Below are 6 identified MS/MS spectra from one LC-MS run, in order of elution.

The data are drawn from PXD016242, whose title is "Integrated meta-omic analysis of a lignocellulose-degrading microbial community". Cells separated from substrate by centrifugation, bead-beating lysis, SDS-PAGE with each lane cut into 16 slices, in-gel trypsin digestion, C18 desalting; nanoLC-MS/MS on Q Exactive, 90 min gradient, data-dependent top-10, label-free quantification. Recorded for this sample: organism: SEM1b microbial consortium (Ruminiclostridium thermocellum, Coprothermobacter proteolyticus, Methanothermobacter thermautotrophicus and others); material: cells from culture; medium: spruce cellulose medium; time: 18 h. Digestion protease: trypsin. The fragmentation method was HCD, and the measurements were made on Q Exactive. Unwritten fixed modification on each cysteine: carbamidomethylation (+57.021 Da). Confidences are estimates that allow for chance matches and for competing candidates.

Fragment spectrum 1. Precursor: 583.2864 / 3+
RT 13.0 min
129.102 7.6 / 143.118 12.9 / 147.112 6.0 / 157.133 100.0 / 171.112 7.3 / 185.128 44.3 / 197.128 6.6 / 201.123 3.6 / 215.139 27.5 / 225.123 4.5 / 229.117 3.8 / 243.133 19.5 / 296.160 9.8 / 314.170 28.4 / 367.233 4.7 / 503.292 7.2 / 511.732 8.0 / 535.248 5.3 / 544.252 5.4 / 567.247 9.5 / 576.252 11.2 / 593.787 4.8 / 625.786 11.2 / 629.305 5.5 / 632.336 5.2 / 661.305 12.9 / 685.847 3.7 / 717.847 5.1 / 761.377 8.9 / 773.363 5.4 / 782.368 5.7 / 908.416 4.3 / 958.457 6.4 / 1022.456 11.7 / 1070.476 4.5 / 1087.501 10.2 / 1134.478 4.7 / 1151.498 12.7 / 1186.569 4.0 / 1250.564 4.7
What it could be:
* AIELAVENM[+15.9949]EENNKK | 0.99
Formula: C72H122N20O28S
From protein: Cysteine desulfurase IscS (iscS, A3DDC6)
Protein's organism: Acetivibrio thermocellus
Precursor neutral mass: 1746.837 Da
Annotation: [(147.112, "y1+"), (503.292, "y4+"), (632.336, "y5+"), (761.377, "y6+"), (908.416, "y7+"), (1022.456, "y8+"), (511.732, "y8++"), (1151.498, "y9+"), (576.252, "y9++"), (1250.564, "y10+"), (625.786, "y10++"), (661.305, "y11++"), (717.847, "y12++"), (782.368, "y13++"), (185.128, "b2+"), (314.170, "b3+"), (129.102, "y1-H2O+"), (958.457, "y8-CH4SO+"), (1087.501, "y9-CH4SO+"), (1134.478, "y9-NH3+"), (544.252, "y9-CH4SO++"), (567.247, "y9-H2O++"), (1186.569, "y10-CH4SO+"), (593.787, "y10-CH4SO++"), (629.305, "y11-CH4SO++"), (685.847, "y12-CH4SO++"), (773.363, "y13-H2O++"), (296.160, "b3-H2O+"), (157.133, "a2+"), (143.118, "AV-CO internal"), (171.112, "AV internal"), (201.123, "VE-CO internal"), (215.139, "IE-CO internal"), (225.123, "IE-H2O internal"), (229.117, "VE internal"), (243.133, "IE internal")]

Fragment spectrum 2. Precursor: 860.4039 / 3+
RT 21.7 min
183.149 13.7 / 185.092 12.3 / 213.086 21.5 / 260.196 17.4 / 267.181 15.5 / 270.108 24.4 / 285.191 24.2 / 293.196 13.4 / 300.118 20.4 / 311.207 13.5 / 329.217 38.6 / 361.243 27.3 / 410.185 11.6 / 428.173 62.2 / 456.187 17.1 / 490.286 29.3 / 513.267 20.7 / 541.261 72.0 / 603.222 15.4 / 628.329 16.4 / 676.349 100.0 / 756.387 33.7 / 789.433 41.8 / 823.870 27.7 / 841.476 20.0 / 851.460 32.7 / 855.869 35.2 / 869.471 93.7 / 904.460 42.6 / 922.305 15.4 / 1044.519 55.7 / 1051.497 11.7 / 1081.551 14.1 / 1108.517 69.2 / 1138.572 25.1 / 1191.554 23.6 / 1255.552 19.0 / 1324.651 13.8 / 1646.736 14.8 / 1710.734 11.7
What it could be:
* KTVPSDQIPDGWM[+15.9949]GM[+15.9949]DIGEETIK | 0.99
Formula: C110H175N27O40S2
From protein: Phosphoglycerate kinase (pgk, A3DBQ0)
Protein's organism: Acetivibrio thermocellus
Precursor neutral mass: 2578.190 Da
Annotation: [(260.196, "y2+"), (361.243, "y3+"), (490.286, "y4+"), (676.349, "y6+"), (789.433, "y7+"), (904.460, "y8+"), (1051.497, "y9+"), (1108.517, "y10+"), (1255.552, "y11+"), (1710.734, "y15+"), (855.869, "y15++"), (329.217, "b3+"), (628.329, "b6+"), (756.387, "b7+"), (869.471, "b8+"), (1081.551, "b10+"), (1138.572, "b11+"), (1324.651, "b12+"), (1044.519, "y10-CH4SO+"), (1191.554, "y11-CH4SO+"), (1646.736, "y15-CH4SO+"), (823.870, "y15-CH4SO++"), (311.207, "b3-H2O+"), (851.460, "b8-H2O+"), (841.476, "a8+"), (185.092, "PS internal"), (213.086, "PD internal"), (270.108, "PDG internal"), (300.118, "PSD internal"), (428.173, "PSDQ internal"), (456.187, "PDGW internal"), (541.261, "PSDQI internal"), (603.222, "PDGWM[+15.9949] internal")]

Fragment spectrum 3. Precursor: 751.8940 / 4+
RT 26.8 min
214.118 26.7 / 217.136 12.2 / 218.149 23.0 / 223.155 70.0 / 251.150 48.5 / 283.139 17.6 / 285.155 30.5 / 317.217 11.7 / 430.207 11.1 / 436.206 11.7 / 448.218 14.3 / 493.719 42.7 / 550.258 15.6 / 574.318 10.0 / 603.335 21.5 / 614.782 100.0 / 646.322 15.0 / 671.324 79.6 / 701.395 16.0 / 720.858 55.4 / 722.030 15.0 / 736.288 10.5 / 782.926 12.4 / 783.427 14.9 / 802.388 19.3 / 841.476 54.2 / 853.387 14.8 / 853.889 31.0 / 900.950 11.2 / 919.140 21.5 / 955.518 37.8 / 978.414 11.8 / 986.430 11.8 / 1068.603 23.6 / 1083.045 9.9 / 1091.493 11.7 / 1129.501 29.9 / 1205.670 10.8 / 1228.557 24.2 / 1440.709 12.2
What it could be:
* HIADRYDDIEIVYPVHLNPAVQEVAK | 0.99
Formula: C136H210N36O41
From protein: UDP-N-acetylglucosamine 2-epimerase (non-hydrolyzing) (Cthe_2601, A3DIM2)
Protein's organism: Acetivibrio thermocellus
Precursor neutral mass: 3003.547 Da
Annotation: [(218.149, "y2+"), (317.217, "y3+"), (574.318, "y5+"), (841.476, "y8+"), (955.518, "y9+"), (1068.603, "y10+"), (1205.670, "y11+"), (603.335, "y11++"), (701.395, "y13++"), (782.926, "y14++"), (251.150, "b2+"), (436.206, "b7++"), (986.430, "b8+"), (493.719, "b8++"), (550.258, "b9++"), (1228.557, "b10+"), (614.782, "b10++"), (671.324, "b11++"), (1440.709, "b12+"), (720.858, "b12++"), (802.388, "b13++"), (646.322, "b16+++"), (722.030, "b18+++"), (853.387, "b7-H2O+"), (223.155, "a2+"), (283.139, "NPA internal"), (783.427, "y14++ 13C")]

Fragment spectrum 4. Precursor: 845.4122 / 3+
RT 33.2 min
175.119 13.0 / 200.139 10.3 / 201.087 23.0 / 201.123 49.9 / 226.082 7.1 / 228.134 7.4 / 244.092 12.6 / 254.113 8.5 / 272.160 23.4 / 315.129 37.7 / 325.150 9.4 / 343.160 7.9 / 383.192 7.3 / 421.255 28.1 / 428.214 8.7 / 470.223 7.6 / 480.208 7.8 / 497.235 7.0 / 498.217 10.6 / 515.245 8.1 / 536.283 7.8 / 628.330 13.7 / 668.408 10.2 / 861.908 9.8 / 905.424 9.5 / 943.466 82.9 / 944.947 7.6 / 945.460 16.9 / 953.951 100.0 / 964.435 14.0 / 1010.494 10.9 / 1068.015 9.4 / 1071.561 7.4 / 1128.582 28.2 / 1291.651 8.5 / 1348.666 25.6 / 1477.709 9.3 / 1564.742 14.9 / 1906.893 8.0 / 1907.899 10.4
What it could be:
* SLAENLPSSASEGYGKPFYDVFR | 0.99
Formula: C115H168N28O37
From protein: Methenyltetrahydromethanopterin cyclohydrolase (mch, O26867)
Protein's organism: Methanothermobacter thermautotrophicus
Precursor neutral mass: 2533.215 Da
Annotation: [(175.119, "y1+"), (421.255, "y3+"), (536.283, "y4+"), (943.466, "y7+"), (1071.561, "y8+"), (1128.582, "y9+"), (1291.651, "y10+"), (1348.666, "y11+"), (1477.709, "y12+"), (1564.742, "y13+"), (861.908, "y15++"), (905.424, "y16++"), (1906.893, "y17+"), (953.951, "y17++"), (1010.494, "y18++"), (201.123, "b2+"), (272.160, "b3+"), (515.245, "b5+"), (628.330, "b6+"), (944.947, "y17-H2O++"), (383.192, "b4-H2O+"), (497.235, "b5-H2O+"), (498.217, "b5-NH3+"), (200.139, "NL-CO internal"), (201.087, "AE internal"), (226.082, "EN-H2O internal"), (228.134, "NL internal"), (244.092, "EN internal"), (315.129, "AEN internal"), (343.160, "PSSA internal"), (428.214, "LAEN internal"), (1907.899, "y17+ 13C")]

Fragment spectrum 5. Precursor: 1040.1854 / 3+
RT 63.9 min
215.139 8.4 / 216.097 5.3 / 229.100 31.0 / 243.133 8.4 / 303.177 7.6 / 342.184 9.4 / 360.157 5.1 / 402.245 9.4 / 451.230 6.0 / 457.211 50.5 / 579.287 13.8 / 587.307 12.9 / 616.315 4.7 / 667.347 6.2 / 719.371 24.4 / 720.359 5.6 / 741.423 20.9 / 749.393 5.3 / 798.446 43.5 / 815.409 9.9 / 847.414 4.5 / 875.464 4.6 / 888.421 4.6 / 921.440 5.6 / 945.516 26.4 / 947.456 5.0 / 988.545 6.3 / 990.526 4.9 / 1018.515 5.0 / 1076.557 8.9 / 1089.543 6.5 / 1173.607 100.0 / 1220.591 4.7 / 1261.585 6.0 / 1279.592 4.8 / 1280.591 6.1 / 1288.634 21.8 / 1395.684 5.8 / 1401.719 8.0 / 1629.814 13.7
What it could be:
* LFTEQTWGTQSPLPMLDPMFGPIEVGAR | 0.90
Formula: C142H216N34O41S2
From protein: Membrane protease subunit, stomatin/prohibitin family, contains C-terminal Zn-ribbon domain (Cthe_1756, A3DG98)
Protein's organism: Acetivibrio thermocellus
Precursor neutral mass: 3117.534 Da
Annotation: [(303.177, "y3+"), (402.245, "y4+"), (741.423, "y7+"), (798.446, "y8+"), (945.516, "y9+"), (1076.557, "y10+"), (1173.607, "y11+"), (587.307, "y11++"), (1288.634, "y12+"), (1401.719, "y13+"), (1629.814, "y15+"), (815.409, "y15++"), (720.359, "b6+"), (1279.592, "b11+"), (888.421, "b7-H2O+"), (1261.585, "b11-H2O+"), (215.139, "IE-CO internal"), (216.097, "QS internal"), (229.100, "PM internal"), (243.133, "IE internal"), (342.184, "LPM internal"), (360.157, "MLD internal"), (457.211, "PMLD internal"), (667.347, "PLPMLD internal"), (1280.591, "b11+ 13C")]

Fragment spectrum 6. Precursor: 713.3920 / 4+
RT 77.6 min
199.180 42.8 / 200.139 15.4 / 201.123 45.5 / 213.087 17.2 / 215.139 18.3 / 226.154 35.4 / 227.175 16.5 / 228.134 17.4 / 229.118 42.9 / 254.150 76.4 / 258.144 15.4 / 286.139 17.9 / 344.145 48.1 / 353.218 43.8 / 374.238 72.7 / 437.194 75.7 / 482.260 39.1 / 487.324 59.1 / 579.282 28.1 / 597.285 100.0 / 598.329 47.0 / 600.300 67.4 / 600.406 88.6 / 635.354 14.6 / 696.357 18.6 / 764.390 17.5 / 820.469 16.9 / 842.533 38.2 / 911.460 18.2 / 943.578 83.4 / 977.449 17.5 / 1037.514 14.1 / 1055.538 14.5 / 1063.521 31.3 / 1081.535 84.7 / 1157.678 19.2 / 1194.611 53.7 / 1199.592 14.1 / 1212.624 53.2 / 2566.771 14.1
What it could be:
* IDGVLHEFSTIPGVVEDVTEIILNIK | 0.90
Formula: C130H212N30O41
From protein: DNA-directed RNA polymerase subunit alpha (rpoA, L7VMW6)
Protein's organism: Thermoclostridium stercorarium
Precursor neutral mass: 2849.539 Da
Annotation: [(374.238, "y3+"), (487.324, "y4+"), (600.406, "y5+"), (842.533, "y7+"), (943.578, "y8+"), (1157.678, "y10+"), (229.118, "b2+"), (286.139, "b3+"), (635.354, "b6+"), (764.390, "b7+"), (911.460, "b8+"), (1212.624, "b11+"), (1081.535, "b10-H2O+"), (1194.611, "b11-H2O+"), (201.123, "a2+"), (258.144, "a3+"), (199.180, "II-CO internal"), (200.139, "LN-CO internal"), (215.139, "TI internal"), (227.175, "II internal"), (228.134, "LN internal"), (254.150, "PGV internal"), (344.145, "VED internal"), (353.218, "PGVV internal"), (482.260, "PGVVE internal"), (597.285, "PGVVED internal")]